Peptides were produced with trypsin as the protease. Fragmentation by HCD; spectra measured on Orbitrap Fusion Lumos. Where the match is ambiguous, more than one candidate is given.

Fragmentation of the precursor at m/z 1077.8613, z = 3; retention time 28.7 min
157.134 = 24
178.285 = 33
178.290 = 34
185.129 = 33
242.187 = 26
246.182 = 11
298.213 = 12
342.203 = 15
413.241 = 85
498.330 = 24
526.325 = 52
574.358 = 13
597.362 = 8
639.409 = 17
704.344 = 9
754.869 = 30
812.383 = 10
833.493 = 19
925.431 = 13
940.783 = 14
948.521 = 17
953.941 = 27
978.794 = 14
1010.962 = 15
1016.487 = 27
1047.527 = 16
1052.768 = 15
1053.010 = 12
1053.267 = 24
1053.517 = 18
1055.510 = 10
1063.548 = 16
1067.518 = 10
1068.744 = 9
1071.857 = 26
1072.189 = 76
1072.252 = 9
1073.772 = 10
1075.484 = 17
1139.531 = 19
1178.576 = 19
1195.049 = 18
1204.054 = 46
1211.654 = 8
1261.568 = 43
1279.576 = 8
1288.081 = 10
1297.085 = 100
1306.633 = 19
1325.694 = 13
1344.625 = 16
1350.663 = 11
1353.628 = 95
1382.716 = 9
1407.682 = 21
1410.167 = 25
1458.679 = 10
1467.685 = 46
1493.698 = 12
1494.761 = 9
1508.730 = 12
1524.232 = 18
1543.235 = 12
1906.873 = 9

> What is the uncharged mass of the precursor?
Subtract 1.00728 from the m/z and multiply the result by 3: 3230.562 Da.

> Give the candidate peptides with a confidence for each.
ALLDILADEKENGPEDTTQDDDMKQSIVK - 99%

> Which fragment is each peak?
1297.085 -> y(23) 2+ | 1353.628 -> y(24) 2+ | 413.241 -> b(4) | 1072.189 -> parent-NH3 3+ | 526.325 -> b(5) | 1204.054 -> y(21) 2+ | 1467.685 -> y(26) 2+ | 1261.568 -> y(22) 2+ | 185.129 -> b(2) | 754.869 -> y(13) 2+ | 953.941 -> y(17) 2+ | 1016.487 -> y(27) 3+ | 1071.857 -> parent-H2O 3+ | 1410.167 -> y(25) 2+ | 498.330 -> a(5) | 157.134 -> a(2) | 1407.682 -> y(12) | 833.493 -> y(7) | 1306.633 -> y(11) | 1139.531 -> y(20) 2+ | 1178.576 -> y(10) | 1195.049 -> y(21)-H2O 2+ | 1524.232 -> y(27) 2+ | 1075.484 -> y(19) 2+ | 948.521 -> y(8) | 639.409 -> b(6) | 1063.548 -> y(9) | 1344.625 -> y(24)-H2O 2+ | 1010.962 -> y(18) 2+ | 342.203 -> LLD internal | 978.794 -> y(26) 3+ | 925.431 -> y(16) 2+ | 1325.694 -> b(12) | 574.358 -> y(5) | 298.213 -> b(3) | 1493.698 -> b(27) 2+ | 1543.235 -> b(28) 2+ | 1508.730 -> y(13) | 246.182 -> y(2) | 1458.679 -> y(26)-H2O 2+ | 1288.081 -> y(23)-H2O 2+ | 812.383 -> y(14) 2+ | 1382.716 -> b(13) | 1906.873 -> y(17) | 704.344 -> y(12) 2+ | 1211.654 -> b(11)